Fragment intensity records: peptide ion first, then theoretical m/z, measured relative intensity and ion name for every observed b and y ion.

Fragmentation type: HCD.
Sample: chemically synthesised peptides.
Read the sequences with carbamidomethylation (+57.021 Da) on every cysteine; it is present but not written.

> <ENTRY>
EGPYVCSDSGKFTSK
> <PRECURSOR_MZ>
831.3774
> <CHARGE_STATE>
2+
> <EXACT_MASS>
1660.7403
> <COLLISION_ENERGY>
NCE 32
mz | Relative intensity | ion
--- | --- | ---
147.113 | 900 | y(1)
187.071 | 500 | b(2)
234.145 | 1500 | y(2)
284.124 | 600 | b(3)
335.193 | 1600 | y(3)
447.187 | 1400 | b(4)
482.261 | 1400 | y(4)
546.256 | 1100 | b(5)
558.753 | 600 | y(10) 2+
608.287 | 800 | y(11) 2+
610.356 | 400 | y(5)
667.377 | 400 | y(6)
738.345 | 3101 | y(13) 2+
754.409 | 2100 | y(7)
766.856 | 1300 | y(14) 2+
869.436 | 1200 | y(8)
956.468 | 3201 | y(9)
1116.499 | 10000 | y(10)
1215.567 | 3501 | y(11)
1378.631 | 700 | y(12)
//

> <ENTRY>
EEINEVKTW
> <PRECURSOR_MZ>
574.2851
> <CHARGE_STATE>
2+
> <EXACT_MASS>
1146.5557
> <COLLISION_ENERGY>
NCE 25
mz | Relative intensity | ion
--- | --- | ---
205.097 | 10000 | y(1)
259.092 | 4800 | b(2)
306.145 | 3201 | y(2)
372.177 | 900 | b(3)
388.701 | 700 | y(6) 2+
434.240 | 4700 | y(3)
445.243 | 1899 | y(7) 2+
472.240 | 800 | b(8) 2+
486.219 | 300 | b(4)
533.308 | 3999 | y(4)
615.262 | 700 | b(5)
662.351 | 2800 | y(5)
714.330 | 700 | b(6)
776.394 | 6499 | y(6)
889.478 | 3501 | y(7)
1018.520 | 300 | y(8)
//

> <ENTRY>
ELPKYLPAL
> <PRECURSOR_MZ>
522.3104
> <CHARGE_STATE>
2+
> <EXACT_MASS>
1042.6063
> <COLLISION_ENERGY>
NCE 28
mz | Relative intensity | ion
--- | --- | ---
132.102 | 5200 | y(1)
203.139 | 800 | y(2)
243.134 | 2900 | b(2)
300.192 | 6201 | y(3)
401.247 | 5298 | y(7) 2+
413.276 | 600 | y(4)
421.245 | 600 | b(7) 2+
456.763 | 200 | b(8) 2+
576.339 | 100 | y(5)
631.345 | 600 | b(5)
704.434 | 400 | y(6)
744.429 | 3101 | b(6)
801.487 | 10000 | y(7)
912.519 | 1801 | b(8)
//

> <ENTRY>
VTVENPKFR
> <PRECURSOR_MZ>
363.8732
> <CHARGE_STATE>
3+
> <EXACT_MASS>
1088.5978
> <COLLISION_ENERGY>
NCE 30
mz | Relative intensity | ion
--- | --- | ---
175.119 | 4299 | y(1)
201.123 | 7900 | b(2)
274.171 | 1700 | y(4) 2+
322.187 | 1899 | y(2)
331.193 | 2300 | y(5) 2+
395.714 | 2000 | y(6) 2+
445.248 | 3799 | y(7) 2+
450.282 | 700 | y(3)
495.772 | 2700 | y(8) 2+
547.335 | 9102 | y(4)
661.378 | 6201 | y(5)
790.421 | 10000 | y(6)
889.489 | 500 | y(7)
//

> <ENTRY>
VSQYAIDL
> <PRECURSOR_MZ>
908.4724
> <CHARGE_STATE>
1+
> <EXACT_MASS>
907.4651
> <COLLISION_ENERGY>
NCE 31
mz | Relative intensity | ion
--- | --- | ---
187.108 | 2043 | b(2)
247.129 | 1827 | y(2)
315.166 | 9463 | b(3)
360.213 | 1290 | y(3)
478.230 | 6128 | b(4)
549.267 | 10000 | b(5)
594.313 | 645 | y(5)
662.351 | 1505 | b(6)
777.378 | 538 | b(7)
//

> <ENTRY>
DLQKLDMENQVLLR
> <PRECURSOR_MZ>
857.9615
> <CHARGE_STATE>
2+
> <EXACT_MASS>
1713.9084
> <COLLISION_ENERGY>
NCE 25
mz | Relative intensity | ion
--- | --- | ---
175.119 | 2100 | y(1)
229.118 | 2400 | b(2)
288.203 | 1500 | y(2)
357.177 | 3899 | b(3)
401.287 | 2100 | y(3)
485.272 | 1801 | b(4)
500.355 | 1000 | y(4)
598.356 | 5200 | b(5)
628.414 | 600 | y(5)
679.877 | 6401 | y(11) 2+
713.383 | 3201 | b(6)
742.457 | 2300 | y(6)
743.906 | 4299 | y(12) 2+
800.448 | 4600 | y(13) 2+
844.423 | 900 | b(7)
871.500 | 2600 | y(7)
973.466 | 600 | b(8)
1002.540 | 4099 | y(8)
1087.509 | 300 | b(9)
1117.567 | 10000 | y(9)
1215.567 | 300 | b(10)
1230.651 | 8799 | y(10)
1314.636 | 600 | b(11)
1358.746 | 2600 | y(11)
1427.720 | 600 | b(12)
1486.805 | 200 | y(12)
1540.804 | 800 | b(13)
//